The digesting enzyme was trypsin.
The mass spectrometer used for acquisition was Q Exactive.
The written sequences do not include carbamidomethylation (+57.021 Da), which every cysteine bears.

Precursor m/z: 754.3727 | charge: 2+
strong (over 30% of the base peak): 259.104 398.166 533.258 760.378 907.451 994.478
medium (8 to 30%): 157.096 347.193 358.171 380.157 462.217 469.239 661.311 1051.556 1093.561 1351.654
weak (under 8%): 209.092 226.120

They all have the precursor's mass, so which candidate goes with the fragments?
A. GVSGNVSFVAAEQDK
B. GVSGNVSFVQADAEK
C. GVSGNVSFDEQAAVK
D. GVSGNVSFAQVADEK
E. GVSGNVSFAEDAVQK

The answer is B.

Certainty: firm, 99%
Assigned peaks:
y9 994.478
y5 533.258
y8 907.451
y7 760.378
int(SGN) 259.104
b5-NH3 398.166
y10 1093.561
y6 661.311
y13 1351.654
y4 462.217
y3 347.193
b2 157.096
int(VSGN) 358.171
b3-H2O 226.120